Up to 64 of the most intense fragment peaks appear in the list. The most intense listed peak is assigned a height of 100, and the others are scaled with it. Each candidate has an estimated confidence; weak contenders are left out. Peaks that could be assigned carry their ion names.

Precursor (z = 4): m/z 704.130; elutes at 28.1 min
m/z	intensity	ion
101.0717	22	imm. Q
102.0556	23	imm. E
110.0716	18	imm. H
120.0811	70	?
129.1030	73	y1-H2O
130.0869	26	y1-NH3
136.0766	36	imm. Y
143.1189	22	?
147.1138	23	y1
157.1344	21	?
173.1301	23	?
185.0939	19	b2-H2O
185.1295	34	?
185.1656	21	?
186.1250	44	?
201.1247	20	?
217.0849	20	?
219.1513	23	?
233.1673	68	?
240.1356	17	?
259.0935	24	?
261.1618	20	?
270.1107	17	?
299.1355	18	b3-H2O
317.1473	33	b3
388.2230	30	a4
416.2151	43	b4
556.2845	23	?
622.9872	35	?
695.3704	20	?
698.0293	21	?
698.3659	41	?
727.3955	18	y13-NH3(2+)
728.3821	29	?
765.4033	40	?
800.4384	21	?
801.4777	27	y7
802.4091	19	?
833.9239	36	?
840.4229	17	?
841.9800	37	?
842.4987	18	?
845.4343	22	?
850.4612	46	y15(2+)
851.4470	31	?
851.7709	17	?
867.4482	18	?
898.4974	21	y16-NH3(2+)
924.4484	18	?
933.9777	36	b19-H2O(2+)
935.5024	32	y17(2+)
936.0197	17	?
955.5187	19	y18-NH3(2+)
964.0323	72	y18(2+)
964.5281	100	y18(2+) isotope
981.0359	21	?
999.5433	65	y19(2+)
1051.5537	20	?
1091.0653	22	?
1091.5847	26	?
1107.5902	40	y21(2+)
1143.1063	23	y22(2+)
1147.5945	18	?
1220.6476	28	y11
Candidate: TTNVIASEAGGITQHIGAYQVEIKGQK
Probability correct: 0.90
Chemical formula: C122H201N35O41
Theoretical neutral mass: 2812.4719 Da
Bond coverage: 11 of 26
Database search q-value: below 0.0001

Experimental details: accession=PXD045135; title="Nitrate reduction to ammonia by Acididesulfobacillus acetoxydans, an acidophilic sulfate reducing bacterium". Sampled organism(s): Acididesulfobacillus acetoxydans. The sample: strain: DSM 29876; material: cells; medium: anoxic basal medium with glycerol and yeast extract; time: mid-exponential phase; treatment: nitrate as electron acceptor (20 mM nitrate). Proteolytic enzyme: trypsin. For these measurements the instrument was Orbitrap Exploris 480 and fragmentation was done by HCD.